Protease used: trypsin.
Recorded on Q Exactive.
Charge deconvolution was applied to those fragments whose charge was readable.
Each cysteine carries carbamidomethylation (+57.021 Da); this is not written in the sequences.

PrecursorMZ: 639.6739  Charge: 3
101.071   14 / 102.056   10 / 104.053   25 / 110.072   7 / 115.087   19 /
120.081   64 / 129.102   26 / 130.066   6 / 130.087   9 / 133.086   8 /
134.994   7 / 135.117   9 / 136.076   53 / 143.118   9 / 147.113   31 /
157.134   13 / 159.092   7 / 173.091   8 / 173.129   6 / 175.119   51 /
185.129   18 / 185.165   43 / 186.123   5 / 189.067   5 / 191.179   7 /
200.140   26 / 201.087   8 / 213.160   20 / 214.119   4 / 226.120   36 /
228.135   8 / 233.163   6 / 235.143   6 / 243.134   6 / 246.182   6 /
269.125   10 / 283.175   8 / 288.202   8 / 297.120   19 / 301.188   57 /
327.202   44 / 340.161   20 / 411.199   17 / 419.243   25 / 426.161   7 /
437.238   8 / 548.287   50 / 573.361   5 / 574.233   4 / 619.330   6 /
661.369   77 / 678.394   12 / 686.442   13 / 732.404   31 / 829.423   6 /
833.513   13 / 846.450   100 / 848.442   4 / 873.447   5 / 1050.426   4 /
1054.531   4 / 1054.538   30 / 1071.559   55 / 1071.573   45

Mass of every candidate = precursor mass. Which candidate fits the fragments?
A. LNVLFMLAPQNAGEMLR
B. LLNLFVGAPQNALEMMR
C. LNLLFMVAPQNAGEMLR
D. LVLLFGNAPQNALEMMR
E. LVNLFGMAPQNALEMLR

Answer: E
b and y ions matched in the spectrum: 6 for A, 2 for B, 6 for C, 3 for D and 10 for E.

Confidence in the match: secure
Fragment ions:
  101.071 immonium Q
  102.056 immonium E
  104.053 immonium M
  120.081 immonium F
  157.134 int AL-CO
  175.119 y1
  185.129 int AL
  185.165 a2
  186.123 int VN-CO
  189.067 int GM
  200.140 int NL-CO
  213.160 b2
  214.119 int VN
  226.120 int PQ
  228.135 int NL
  243.134 int LE
  288.202 y2
  327.202 b3
  340.161 int PQN
  411.199 int APQN
  419.243 y3
  548.287 y4
  661.369 y5
  732.404 y6
  829.423 b8-NH3
  846.450 b8
  1054.538 b10-NH3
  1071.559 b10